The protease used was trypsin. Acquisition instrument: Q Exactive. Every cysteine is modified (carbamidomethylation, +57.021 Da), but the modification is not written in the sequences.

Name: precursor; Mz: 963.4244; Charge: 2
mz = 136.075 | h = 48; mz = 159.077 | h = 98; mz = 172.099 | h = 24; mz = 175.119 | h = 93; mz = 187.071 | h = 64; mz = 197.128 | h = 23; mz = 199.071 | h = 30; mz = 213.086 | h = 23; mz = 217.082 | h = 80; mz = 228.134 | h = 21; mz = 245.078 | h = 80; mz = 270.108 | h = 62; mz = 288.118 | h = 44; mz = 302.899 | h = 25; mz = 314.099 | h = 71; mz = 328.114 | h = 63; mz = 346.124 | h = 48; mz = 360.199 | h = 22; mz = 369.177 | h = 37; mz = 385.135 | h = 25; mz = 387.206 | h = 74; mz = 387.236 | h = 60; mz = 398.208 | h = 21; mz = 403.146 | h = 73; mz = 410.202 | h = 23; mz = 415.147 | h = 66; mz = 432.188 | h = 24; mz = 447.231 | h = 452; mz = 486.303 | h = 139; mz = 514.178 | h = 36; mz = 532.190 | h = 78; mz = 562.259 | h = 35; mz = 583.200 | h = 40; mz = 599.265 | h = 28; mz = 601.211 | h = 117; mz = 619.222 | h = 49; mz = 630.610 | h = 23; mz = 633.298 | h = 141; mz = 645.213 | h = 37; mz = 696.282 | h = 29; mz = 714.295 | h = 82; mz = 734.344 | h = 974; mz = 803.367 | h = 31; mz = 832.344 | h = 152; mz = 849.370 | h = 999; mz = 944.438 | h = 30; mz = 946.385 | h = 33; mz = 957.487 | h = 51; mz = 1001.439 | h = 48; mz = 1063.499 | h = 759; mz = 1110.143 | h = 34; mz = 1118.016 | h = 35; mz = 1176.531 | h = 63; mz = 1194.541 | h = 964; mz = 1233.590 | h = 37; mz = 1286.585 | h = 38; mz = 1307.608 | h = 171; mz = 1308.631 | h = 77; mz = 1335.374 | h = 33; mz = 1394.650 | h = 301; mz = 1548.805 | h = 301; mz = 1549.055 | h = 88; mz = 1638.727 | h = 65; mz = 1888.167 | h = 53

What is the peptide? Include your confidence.
- DATDESIMTLDTADSANR | 99%

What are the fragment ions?
159.077 = a2, 175.119 = y1, 187.071 = b2, 199.071 = TD-H2O internal, 217.082 = TD internal, 245.078 = DE internal, 270.108 = b3-H2O, 288.118 = b3, 328.114 = TDE-H2O internal, 346.124 = TDE internal, 360.199 = y3, 385.135 = b4-H2O, 403.146 = b4, 447.231 = y4, 514.178 = b5-H2O, 532.190 = b5, 562.259 = y5, 601.211 = b6-H2O, 619.222 = b6, 633.298 = y6, 714.295 = b7-H2O, 734.344 = y7, 832.344 = y8-NH3, 849.370 = y8, 944.438 = y9-H2O, 946.385 = b9-H2O, 1063.499 = y10, 1176.531 = y11-H2O, 1194.541 = y11, 1394.650 = y13, 1638.727 = y15

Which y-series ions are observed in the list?
y1, y3, y4, y5, y6, y7, y8, y10, y11, y13 and y15.

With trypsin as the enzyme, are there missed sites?
No, none.

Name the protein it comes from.
Flagellin (flaB, A0A0B7GSK7, Treponema phagedenis), residues 181 to 198.